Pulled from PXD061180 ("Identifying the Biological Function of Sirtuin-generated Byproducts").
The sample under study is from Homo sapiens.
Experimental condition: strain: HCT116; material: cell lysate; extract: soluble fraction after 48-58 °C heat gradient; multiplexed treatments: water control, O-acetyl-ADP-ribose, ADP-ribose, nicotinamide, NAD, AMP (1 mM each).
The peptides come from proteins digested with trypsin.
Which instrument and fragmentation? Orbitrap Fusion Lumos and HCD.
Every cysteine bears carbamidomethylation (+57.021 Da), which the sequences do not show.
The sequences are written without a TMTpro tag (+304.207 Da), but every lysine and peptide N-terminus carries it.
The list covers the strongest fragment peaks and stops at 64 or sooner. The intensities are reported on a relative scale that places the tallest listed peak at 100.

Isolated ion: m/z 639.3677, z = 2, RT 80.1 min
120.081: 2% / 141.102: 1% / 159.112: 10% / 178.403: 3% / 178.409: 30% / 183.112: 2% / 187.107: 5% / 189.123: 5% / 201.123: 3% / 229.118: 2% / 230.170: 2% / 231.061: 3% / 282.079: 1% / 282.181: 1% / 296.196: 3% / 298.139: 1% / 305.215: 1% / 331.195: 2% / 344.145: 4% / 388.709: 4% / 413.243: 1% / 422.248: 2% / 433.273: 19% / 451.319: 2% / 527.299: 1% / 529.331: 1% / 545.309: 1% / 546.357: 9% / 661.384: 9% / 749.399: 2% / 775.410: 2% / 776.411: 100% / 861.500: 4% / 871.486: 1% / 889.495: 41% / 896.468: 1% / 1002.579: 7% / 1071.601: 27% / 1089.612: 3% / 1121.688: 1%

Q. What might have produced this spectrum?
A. QIDDILSVA
How sure: 99%
Other contenders: n/a

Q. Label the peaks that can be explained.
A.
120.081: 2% none / 141.102: 1% none / 159.112: 10% internal-SV-CO / 178.403: 3% none / 178.409: 30% none / 183.112: 2% internal-LS-H2O / 187.107: 5% internal-SV / 189.123: 5% y2+ / 201.123: 3% internal-LS / 229.118: 2% internal-ID / 230.170: 2% none / 231.061: 3% internal-DD / 282.079: 1% none / 282.181: 1% none / 296.196: 3% none / 298.139: 1% none / 305.215: 1% intact tag / 331.195: 2% none / 344.145: 4% internal-IDD / 388.709: 4% none / 413.243: 1% none / 422.248: 2% none / 433.273: 19% b1+ / 451.319: 2% none / 527.299: 1% none / 529.331: 1% b2-NH3+ / 545.309: 1% none / 546.357: 9% b2+ / 661.384: 9% b3+ / 749.399: 2% none / 775.410: 2% none / 776.411: 100% b4+ / 861.500: 4% a5+ / 871.486: 1% b5-H2O+ / 889.495: 41% b5+ / 896.468: 1% none / 1002.579: 7% b6+ / 1071.601: 27% b7-H2O+ / 1089.612: 3% b7+ / 1121.688: 1% none